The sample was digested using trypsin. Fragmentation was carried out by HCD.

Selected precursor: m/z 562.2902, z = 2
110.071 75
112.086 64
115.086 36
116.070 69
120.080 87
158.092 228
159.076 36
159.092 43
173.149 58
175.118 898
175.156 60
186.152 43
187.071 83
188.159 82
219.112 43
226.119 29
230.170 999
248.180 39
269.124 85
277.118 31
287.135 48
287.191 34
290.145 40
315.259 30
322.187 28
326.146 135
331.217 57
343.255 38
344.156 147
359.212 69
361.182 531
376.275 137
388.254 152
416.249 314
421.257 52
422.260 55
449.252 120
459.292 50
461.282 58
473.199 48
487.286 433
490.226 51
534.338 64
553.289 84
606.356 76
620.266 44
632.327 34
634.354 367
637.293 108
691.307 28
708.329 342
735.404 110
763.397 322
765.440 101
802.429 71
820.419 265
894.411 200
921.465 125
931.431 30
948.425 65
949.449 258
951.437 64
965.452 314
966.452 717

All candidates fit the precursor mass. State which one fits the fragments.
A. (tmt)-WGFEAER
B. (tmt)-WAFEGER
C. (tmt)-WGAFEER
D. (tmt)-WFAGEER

Chosen: B ((tmt)-WAFEGER).

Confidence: almost certain, 99%
What each peak is: 112.086 R-NH3 immonium, 120.080 F immonium, 158.092 y1-NH3+, 159.076 int EG-CO, 159.092 W immonium, 175.118 y1+, 187.071 int EG, 219.112 int AF, 230.170 tag ion, 277.118 int FE, 287.135 y2-NH3+, 344.156 y3-NH3+, 361.182 y3+, 388.254 a1+, 416.249 b1+, 459.292 a2+, 473.199 y4-NH3+, 487.286 b2+, 490.226 y4+, 553.289 parent-H2O++, 606.356 a3+, 620.266 y5-NH3+, 634.354 b3+, 637.293 y5+, 691.307 y6-NH3+, 708.329 y6+, 735.404 a4+, 763.397 b4+, 820.419 b5+